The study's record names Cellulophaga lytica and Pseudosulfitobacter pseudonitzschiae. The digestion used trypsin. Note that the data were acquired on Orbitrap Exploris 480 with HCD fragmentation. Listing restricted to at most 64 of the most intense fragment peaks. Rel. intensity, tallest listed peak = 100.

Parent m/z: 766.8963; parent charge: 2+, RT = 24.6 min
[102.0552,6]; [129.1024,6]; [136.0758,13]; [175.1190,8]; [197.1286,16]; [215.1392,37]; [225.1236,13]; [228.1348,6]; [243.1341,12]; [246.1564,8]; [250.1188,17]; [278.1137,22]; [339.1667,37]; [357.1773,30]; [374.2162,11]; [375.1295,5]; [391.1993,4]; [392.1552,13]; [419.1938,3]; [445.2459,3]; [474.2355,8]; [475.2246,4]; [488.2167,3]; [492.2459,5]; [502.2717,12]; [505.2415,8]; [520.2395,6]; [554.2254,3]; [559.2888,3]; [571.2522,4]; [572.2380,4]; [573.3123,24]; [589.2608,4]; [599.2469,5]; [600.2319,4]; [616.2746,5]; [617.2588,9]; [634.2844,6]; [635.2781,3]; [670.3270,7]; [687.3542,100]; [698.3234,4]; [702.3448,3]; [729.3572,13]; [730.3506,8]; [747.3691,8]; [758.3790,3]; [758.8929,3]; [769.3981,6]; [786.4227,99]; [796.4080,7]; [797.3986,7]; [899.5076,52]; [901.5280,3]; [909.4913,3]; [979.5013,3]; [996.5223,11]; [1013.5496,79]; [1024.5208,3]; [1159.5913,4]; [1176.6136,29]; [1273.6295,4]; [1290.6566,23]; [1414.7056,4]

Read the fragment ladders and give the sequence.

With m/z 766.8963 and charge 2+, the precursor has a neutral mass of 1531.778 Da.

Take water plus a proton (19.018) as the start and read the y series from the C-terminus:
y1 175.1190: +156.1012 = R
y2 246.1564: +71.0374 = A
y3 374.2162: +128.0598 = Q
y4 502.2717: +128.0555 = Q
y5 573.3123: +71.0406 = A
y6 687.3542: +114.0419 = N
y7 786.4227: +99.0685 = V
y8 899.5076: +113.0849 = L/I
y9 1013.5496: +114.0420 = N
y10 1176.6136: +163.0640 = Y
y11 1290.6566: +114.0430 = N
Delta (MH+ - last y): 242.13 = tentatively E + L/I, or K + N, order unknown

b ions, from the N-terminus, starting at a proton (1.007):
b2 243.1341: +242.1268 = tentatively E + L/I, or K + N, order unknown
b3 357.1773: +114.0432 = N
b4 520.2395: +163.0622 = Y
b5 634.2844: +114.0449 = N
b6 747.3691: +113.0847 = L/I

Sequence with mass gaps: <242.1268>NYNLVNAQQAR. Each L may be isoleucine.

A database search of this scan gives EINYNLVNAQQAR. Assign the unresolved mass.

EI accounts for the 242.1268 gap (calc. 242.127).
Calculated mass 1531.774 Da; observed 1531.778 Da.

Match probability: 0.99
Assigned peaks:
- 175.1190: y1
- 246.1564: y2
- 374.2162: y3
- 502.2717: y4
- 573.3123: y5
- 687.3542: y6
- 786.4227: y7
- 899.5076: y8
- 1013.5496: y9
- 1176.6136: y10
- 1290.6566: y11
- 243.1341: b2
- 357.1773: b3
- 520.2395: b4
- 634.2844: b5
- 747.3691: b6
- 670.3270: y6-17
- 769.3981: y7-17
- 996.5223: y9-17
- 1273.6295: y11-17
- 225.1236: b2-18
- 339.1667: b3-18
- 616.2746: b5-18
- 617.2588: b5-17
- 729.3572: b6-18
- 102.0552: a1
- 215.1392: a2
- 492.2459: a4
- 758.3790: precursor-17^2
- 228.1348: int IN
- 250.1188: int NY-28
- 278.1137: int NY
- 391.1993: int INY
- 392.1552: int NYN
- 505.2415: int INYN
- 136.0758: imm. Y